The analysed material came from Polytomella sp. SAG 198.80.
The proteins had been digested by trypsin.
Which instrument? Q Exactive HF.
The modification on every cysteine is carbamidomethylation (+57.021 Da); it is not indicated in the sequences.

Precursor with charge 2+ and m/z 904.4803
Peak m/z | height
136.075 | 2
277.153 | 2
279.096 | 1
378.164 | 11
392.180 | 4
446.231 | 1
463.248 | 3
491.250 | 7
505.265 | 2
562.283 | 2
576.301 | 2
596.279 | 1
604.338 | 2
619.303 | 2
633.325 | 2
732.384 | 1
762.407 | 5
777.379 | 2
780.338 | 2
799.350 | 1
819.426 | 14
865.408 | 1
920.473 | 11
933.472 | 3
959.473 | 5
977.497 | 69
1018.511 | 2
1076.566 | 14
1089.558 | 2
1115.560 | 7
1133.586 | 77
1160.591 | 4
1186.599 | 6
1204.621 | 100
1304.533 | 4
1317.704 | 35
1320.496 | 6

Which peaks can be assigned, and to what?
{"y8": 762.407, "y9 +G": 819.426, "y10 +T": 920.473, "y11 +G": 977.497, "y12 +V": 1076.566, "y13 +G": 1133.586, "b3 +VDY": 378.164, "b4 +L": 491.250, "b5 +I": 604.338, "b7 +AG": 732.384, "b13": 1204.621, "b14 +I": 1317.704, "y11-H2O": 959.473, "y13-H2O": 1115.560, "b13-H2O": 1186.599, "internal YL": 277.153, "internal DY": 279.096, "internal DYL": 392.180, "internal DYLI": 505.265, "Imm-Y": 136.075}

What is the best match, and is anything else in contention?
  VDYLIAGVGTGGTITGTGR	secure, 99%

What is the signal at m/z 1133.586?
The peak at m/z 1133.586 belongs to y13, i.e. the last 13 residues (GVGTGGTITGTGR), charge 1+.

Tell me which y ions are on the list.
y8, y9, y10, y11, y12 and y13.